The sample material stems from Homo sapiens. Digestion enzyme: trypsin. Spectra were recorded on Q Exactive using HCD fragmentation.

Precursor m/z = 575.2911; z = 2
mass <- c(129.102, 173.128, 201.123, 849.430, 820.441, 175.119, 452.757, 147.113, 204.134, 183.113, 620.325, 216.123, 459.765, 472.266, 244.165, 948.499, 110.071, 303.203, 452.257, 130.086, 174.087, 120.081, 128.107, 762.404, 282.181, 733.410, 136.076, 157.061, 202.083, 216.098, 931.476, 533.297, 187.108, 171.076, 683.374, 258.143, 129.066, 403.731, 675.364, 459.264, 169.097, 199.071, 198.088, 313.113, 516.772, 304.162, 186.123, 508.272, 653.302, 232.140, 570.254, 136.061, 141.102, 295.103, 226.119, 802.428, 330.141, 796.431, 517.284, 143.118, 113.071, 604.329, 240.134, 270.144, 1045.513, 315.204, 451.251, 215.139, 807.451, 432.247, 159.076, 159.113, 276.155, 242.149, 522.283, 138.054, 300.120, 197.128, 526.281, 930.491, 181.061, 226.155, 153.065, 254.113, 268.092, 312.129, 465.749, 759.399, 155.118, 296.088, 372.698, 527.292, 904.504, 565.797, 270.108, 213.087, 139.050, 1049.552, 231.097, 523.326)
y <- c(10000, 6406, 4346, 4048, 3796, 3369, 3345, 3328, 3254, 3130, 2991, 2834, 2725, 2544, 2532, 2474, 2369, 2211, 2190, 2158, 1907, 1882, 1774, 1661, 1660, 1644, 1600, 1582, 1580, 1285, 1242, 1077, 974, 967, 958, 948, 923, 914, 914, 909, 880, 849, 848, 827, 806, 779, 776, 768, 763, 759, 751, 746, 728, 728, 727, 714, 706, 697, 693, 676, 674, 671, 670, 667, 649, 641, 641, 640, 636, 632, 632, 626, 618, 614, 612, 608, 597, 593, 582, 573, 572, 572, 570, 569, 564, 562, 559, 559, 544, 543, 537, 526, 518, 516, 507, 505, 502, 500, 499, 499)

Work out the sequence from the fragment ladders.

Precursor at m/z 575.2911 and 2+, hence neutral mass 1148.568 Da.

The y series goes from the C-terminus, and its starting value is water plus a proton (19.018):
y1 147.113: +128.095 = K
y2 204.134: +57.021 = G
y3 303.203: +99.069 = V
y4 432.247: +129.044 = E
y5 533.297: +101.050 = T
y6 620.325: +87.028 = S
y7 733.410: +113.085 = L/I
y8 820.441: +87.031 = S
y9 948.499: +128.058 = Q
The gap from the last y ion to the whole peptide (MH+) is 201.08, which corresponds to possibly N + S (order not shown)

b series (read from the N-terminus; start 1.007, a proton):
b2 202.083: +201.076 = possibly N + S (order not shown)
b3 330.141: +128.058 = Q

These steps get as far as <201.076>QSLSTEVGK, leaving the gaps open. L stands for leucine or isoleucine, which have the same mass.

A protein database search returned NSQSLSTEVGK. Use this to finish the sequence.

NS weighs 201.075, for the gap of 201.076.
The whole peptide comes to 1148.567 Da, against 1148.568 measured.

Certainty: very high
Matched peaks:
y1-H2O	129.10
y8	820.44
y1	147.11
y2	204.13
y6	620.33
y9	948.50
y3	303.20
y1-NH3	130.09
a2	174.09
y7	733.41
b2	202.08
y9-NH3	931.48
y5	533.30
y2-NH3	187.11
y5-H2O++	258.14
b3-NH3	313.11
y2-H2O	186.12
y8-H2O	802.43
b3	330.14
y4	432.25
y9-H2O	930.49
b3-H2O	312.13
y9-H2O++	465.75